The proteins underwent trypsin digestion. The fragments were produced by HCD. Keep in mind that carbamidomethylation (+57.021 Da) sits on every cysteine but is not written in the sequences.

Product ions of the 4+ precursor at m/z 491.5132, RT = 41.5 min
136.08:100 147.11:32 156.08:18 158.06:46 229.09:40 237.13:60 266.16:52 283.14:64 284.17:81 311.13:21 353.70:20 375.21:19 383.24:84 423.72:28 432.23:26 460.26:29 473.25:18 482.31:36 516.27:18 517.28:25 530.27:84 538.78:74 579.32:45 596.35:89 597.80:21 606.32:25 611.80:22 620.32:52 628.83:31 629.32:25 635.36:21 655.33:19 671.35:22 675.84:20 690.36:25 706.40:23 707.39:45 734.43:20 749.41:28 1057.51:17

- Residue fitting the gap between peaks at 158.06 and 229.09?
  Spacing 71.03 -> alanine (A), residue mass 71.04.

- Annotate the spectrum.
  y1 +K at 147.11, y2 +H at 284.17, y3 +V at 383.24, y4 +V at 482.31, y5 +N at 596.35, b1 +(+43.01)-N at 158.06, b2 +A at 229.09, b7++ at 432.23, b9++ +VN at 538.78, b10++ +Y at 620.32, b15+++ at 606.32, y2-H2O at 266.16, y5-NH3 at 579.32, y6-NH3 at 707.39, b3-NH3 at 311.13, b7-NH3++ at 423.72, b8-NH3++ at 473.25, b9-NH3++ at 530.27, b10-NH3++ at 611.80, b11-NH3++ at 675.84, VH internal at 237.13, immonium Y at 136.08

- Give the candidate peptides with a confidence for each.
    (+43.01)-NAVIRHEVNYQNVVHK | 99%

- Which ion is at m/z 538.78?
  At m/z 538.78 the ion is b9++, which denotes the first 9 residues (NAVIRHEVN), charge 2+.